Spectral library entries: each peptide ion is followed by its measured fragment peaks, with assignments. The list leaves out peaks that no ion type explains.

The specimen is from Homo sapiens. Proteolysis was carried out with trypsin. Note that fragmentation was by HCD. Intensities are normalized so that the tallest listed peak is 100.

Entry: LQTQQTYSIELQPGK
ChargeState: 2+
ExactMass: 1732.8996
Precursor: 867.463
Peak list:
> 101.072 13 [Imm-Q]
> 102.055 7 [Imm-E]
> 129.103 15 [y1-H2O]
> 130.087 7 [y1-NH3]
> 136.076 11 [Imm-Y]
> 147.113 17 [y1]
> 186.124 6 [y2-H2O]
> 187.108 5 [y2-NH3]
> 201.124 7 [internal-SI]
> 204.135 17 [y2]
> 212.104 9 [internal-QT-H2O]
> 214.156 5 [a2]
> 225.124 14 [b2-NH3]
> 230.114 17 [internal-QT]
> 242.150 49 [b2]
> 301.187 100 [y3]
> 325.187 6 [b3-H2O]
> 343.198 11 [b3]
> 358.173 11 [internal-QTQ]
> 411.238 6 [y4-H2O]
> 412.220 11 [y4-NH3]
> 429.249 10 [y4]
> 542.328 5 [y5]
> 671.374 11 [y6]
> 784.459 7 [y7]
> 871.492 15 [y8]
> 1034.554 13 [y9]
> 1135.607 14 [y10]
> 1263.656 12 [y11]
> 1492.765 15 [y13]
> 1493.765 16 [y13 iso1]
Match confidence: high, 99%

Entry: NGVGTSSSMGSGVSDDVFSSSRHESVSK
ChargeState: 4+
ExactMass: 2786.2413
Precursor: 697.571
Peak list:
> 104.054 23 [Imm-M]
> 110.072 4 [Imm-H]
> 129.103 17 [y1-H2O]
> 130.087 4 [y1-NH3]
> 144.078 9 [a2]
> 147.113 7 [y1]
> 157.098 5 [internal-GV]
> 159.077 4 [internal-GT]
> 172.072 32 [b2]
> 234.146 8 [y2]
> 243.147 6 [a3]
> 254.114 9 [b3-NH3]
> 271.141 39 [b3]
> 311.138 4 [b4-NH3]
> 318.094 7 [internal-SDD]
> 420.247 7 [y4]
> 552.278 5 [y10++]
> 552.777 5 [y10++ iso1]
> 556.263 5 [y15+++]
> 625.813 19 [y11++]
> 672.297 9 [b8-H2O]
> 675.352 14 [y12++]
> 690.304 4 [b8]
> 732.860 14 [y13++]
> 790.373 22 [y14++]
> 824.890 7 [y15-H2O++]
> 825.384 10 [y15-NH3++]
> 833.890 100 [y15++]
> 883.425 17 [y16++]
> 911.937 50 [y17++]
> 955.455 21 [y18++]
> 974.957 13 [y19-H2O++]
> 983.962 54 [y19++]
> 1004.409 8 [b12-H2O]
> 1022.427 5 [b12]
> 1049.484 10 [y20++]
> 1092.991 5 [y21++]
> 1103.544 6 [y10]
Match confidence: high, 99%

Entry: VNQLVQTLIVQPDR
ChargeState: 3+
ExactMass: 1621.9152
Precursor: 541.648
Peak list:
> 101.071 41 [Imm-Q]
> 175.119 57 [y1]
> 249.126 6 [y4-H2O++]
> 341.218 7 [internal-QLV]
> 342.178 20 [b3]
> 356.192 13 [internal-NQL]
> 370.172 16 [y3-NH3]
> 387.198 59 [y3]
> 438.231 7 [b4-NH3]
> 455.262 32 [b4]
> 498.230 12 [y4-NH3]
> 515.258 34 [y4]
> 554.329 18 [b5]
> 614.326 100 [y5]
> 727.409 80 [y6]
> 765.432 6 [b7-H2O]
> 878.504 5 [b8-H2O]
Match confidence: high, 99%